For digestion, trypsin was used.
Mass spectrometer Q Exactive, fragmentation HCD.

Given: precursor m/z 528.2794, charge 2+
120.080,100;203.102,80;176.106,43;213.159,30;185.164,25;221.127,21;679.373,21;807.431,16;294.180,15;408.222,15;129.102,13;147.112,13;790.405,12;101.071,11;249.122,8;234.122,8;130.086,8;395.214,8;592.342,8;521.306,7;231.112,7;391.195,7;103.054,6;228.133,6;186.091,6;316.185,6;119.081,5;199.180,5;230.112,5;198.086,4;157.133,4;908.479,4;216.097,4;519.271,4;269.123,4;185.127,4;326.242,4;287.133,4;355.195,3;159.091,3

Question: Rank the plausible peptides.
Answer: FTQSAINFK - confident

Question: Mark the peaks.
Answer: 147.112 is y1, 294.180 is y2, 408.222 is y3, 521.306 is y4, 592.342 is y5, 679.373 is y6, 807.431 is y7, 908.479 is y8, 249.122 is b2, 129.102 is y1-18, 130.086 is y1-17, 391.195 is y3-17, 790.405 is y7-17, 395.214 is y7-18(2+), 231.112 is b2-18, 221.127 is a2, 519.271 is precursor-18(2+), 157.133 is internal AI-28, 185.127 is internal AI, 198.086 is internal QS-18, 216.097 is internal QS, 228.133 is internal IN, 230.112 is internal TQ, 269.123 is internal QSA-18, 287.133 is internal QSA, 101.071 is imm Q, 120.080 is imm F

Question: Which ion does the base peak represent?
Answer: The ion at m/z 120.080 is imm F, corresponding to the immonium ion of phenylalanine.

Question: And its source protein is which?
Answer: ATP synthase subunit d, mitochondrial (Bma-atp-5, A0A0J9XXH7), residues 6 to 14.